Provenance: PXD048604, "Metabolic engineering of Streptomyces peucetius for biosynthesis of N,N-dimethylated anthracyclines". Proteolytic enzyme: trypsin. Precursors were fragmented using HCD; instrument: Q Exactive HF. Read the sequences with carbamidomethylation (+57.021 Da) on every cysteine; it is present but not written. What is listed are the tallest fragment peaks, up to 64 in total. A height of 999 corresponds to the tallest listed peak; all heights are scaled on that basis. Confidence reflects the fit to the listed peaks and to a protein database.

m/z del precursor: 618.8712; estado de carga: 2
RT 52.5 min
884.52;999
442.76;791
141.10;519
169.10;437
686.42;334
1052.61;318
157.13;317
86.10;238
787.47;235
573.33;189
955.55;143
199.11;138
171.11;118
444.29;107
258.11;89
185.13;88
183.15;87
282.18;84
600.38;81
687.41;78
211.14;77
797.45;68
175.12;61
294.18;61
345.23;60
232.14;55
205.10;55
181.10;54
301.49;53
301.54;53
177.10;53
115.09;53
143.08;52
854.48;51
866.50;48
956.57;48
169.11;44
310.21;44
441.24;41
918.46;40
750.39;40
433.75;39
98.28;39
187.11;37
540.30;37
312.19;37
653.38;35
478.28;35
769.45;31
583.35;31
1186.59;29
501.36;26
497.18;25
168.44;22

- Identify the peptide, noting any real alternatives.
  ALPAPTLEVLGR (0.99)

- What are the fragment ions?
  Imm-L/I = 86.10, int PA-CO = 141.10, a2 = 157.13, int PA = 169.10, int LG = 171.11, y1 = 175.12, int PT-H2O = 181.10, int LP-CO = 183.15, b2 = 185.13, int PT = 199.11, int LP = 211.14, y2 = 232.14, b3 = 282.18, int PTL-H2O = 294.18, int PTL = 312.19, y3 = 345.23, y8-H2O 2+ = 433.75, int PTLE = 441.24, y8 2+ = 442.76, y4 = 444.29, y9 2+ = 478.28, y5 = 573.33, y11 2+ = 583.35, y6 = 686.42, y7-H2O = 769.45, y7 = 787.47, y8 = 884.52, y10 = 1052.61

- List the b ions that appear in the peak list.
  b2 and b3.